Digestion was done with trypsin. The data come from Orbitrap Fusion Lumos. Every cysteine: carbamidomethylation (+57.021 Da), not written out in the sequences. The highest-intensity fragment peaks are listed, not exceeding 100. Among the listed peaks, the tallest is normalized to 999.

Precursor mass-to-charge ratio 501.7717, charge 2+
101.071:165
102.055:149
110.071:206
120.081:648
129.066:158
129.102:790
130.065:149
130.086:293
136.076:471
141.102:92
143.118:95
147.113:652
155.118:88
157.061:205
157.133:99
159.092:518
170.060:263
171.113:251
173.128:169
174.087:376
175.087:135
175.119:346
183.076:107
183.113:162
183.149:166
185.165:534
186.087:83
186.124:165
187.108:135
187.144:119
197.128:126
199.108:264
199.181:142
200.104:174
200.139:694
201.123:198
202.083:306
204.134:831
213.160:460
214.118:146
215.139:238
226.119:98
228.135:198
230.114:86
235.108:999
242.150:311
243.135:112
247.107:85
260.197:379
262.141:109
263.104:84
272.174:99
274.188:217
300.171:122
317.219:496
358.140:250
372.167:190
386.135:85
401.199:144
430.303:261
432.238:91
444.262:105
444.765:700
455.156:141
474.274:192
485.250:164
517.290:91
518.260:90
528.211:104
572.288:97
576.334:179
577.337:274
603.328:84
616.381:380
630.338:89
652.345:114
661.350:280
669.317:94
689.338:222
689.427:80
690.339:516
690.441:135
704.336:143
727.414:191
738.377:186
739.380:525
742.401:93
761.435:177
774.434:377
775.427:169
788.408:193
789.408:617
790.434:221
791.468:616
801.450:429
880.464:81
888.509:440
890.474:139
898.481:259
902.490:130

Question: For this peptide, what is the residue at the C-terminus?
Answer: Lysine, symbol K.

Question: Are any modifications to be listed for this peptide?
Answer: No, nothing to report.

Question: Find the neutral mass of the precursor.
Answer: The expression (m/z − 1.00728) × 2 evaluates to 1001.529 Da.

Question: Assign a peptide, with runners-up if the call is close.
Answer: NSGQWLIGK, firm, 99%

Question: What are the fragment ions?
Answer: y1 = 147.113, y2 = 204.134, y3 = 317.219, y4 = 430.303, y5 = 616.381, b2 = 202.083, y1-H2O = 129.102, y1-NH3 = 130.086, y2-H2O = 186.124, y2-NH3 = 187.108, y6-NH3 = 727.414, a2 = 174.087, internal-GQW = 372.167, internal-GQWL = 485.250, imm. Q = 101.071, imm. W = 159.092

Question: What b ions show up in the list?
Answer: b2.

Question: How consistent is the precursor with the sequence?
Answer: Error -0.6 ppm vs. calculated m/z 501.7720.